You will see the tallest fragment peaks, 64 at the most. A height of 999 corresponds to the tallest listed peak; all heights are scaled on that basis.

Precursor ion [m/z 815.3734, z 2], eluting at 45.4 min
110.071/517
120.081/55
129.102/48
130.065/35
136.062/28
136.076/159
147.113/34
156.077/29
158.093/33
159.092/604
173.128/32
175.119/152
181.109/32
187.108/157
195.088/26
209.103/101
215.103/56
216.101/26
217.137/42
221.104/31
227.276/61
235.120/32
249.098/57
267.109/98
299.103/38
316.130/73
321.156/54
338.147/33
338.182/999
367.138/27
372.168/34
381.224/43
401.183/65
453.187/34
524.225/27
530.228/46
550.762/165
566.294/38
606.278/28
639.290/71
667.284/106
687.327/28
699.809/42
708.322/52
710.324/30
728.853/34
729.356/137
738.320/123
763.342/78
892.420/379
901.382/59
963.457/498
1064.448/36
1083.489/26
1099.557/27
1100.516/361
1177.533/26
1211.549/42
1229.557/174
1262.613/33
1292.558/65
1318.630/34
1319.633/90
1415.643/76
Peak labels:
175.12 → y1
338.18 → y2
566.29 → y4
729.36 → y5
892.42 → y6
963.46 → y7
1100.52 → y8
550.76 → y8²⁺
1229.56 → y9
1415.64 → y10
708.32 → y10²⁺
215.10 → b2
401.18 → b3
530.23 → b4
667.28 → b5
738.32 → b6
901.38 → b7
1064.45 → b8
1177.53 → b9
1292.56 → b10
158.09 → y1-NH3
321.16 → y2-NH3
1083.49 → y8-NH3
1211.55 → y9-H2O
606.28 → y9-H2O²⁺
699.81 → y10-NH3²⁺
187.11 → a2
639.29 → a5
710.32 → a6
181.11 → int(HA-CO)
209.10 → int(HA)
249.10 → int(EH-H2O)
267.11 → int(EH)
316.13 → int(WE)
338.15 → int(EHA)
372.17 → int(HAY)
453.19 → int(WEH)
524.23 → int(WEHA)
110.07 → imm H
136.08 → imm Y
159.09 → imm W
Hits:
1. DVWEHAYYIDYR (near certain)
Modified residues: none | Error: +3.9 ppm | Bond coverage: 10 of 11 | Measured neutral mass: 1628.732 Da

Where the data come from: The proteins had been digested by trypsin. These are HCD spectra.